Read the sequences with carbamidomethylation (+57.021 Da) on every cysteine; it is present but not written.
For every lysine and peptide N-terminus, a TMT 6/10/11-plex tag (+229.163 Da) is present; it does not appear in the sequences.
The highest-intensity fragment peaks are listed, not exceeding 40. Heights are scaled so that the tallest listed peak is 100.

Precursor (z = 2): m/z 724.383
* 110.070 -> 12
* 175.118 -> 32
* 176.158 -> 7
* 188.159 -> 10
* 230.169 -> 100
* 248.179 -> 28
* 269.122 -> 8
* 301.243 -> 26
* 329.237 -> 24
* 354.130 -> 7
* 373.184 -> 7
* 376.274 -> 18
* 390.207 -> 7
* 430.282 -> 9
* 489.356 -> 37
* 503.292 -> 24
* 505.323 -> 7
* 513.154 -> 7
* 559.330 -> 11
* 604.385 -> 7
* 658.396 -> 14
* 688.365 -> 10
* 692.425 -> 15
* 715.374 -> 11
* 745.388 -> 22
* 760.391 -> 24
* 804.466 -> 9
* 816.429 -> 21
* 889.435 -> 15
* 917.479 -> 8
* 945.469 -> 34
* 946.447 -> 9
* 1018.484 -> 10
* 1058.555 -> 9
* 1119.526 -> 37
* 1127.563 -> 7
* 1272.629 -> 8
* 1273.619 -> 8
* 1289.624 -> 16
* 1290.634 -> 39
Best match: VTEEGAELSQR (prob. 99%)
PTMs: only the fixed ones; Formula: C57[13C]4H103N16[15N]O23; Share of listed intensity explained: 63%; Bonds covered: 9 of 10; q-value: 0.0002; Protein: A-kinase anchor protein 9 (Akap9, Q70FJ1); Position in protein: 1774-1784
Fragment ions: 175.118 is y1 | 390.207 is y3 | 503.292 is y4 | 760.391 is y7 | 889.435 is y8 | 1018.484 is y9 | 1119.526 is y10 | 329.237 is b1 | 430.282 is b2 | 559.330 is b3 | 688.365 is b4 | 745.388 is b5 | 816.429 is b6 | 945.469 is b7 | 1058.555 is b8 | 373.184 is y3-NH3 | 1127.563 is b9-H2O | 301.243 is a1 | 917.479 is a7 | 715.374 is prec-H2O(2+) | 230.169 is whole tag

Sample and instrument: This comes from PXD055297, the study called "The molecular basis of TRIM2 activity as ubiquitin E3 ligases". The study covers Homo sapiens and Mus musculus. The sample: method: TMT isobaric labelling, high pH reversed-phase fractionation, nanoLC-MS/MS DDA; fraction: fraction 3. Proteolysis was carried out with trypsin. Fragmentation was done with HCD.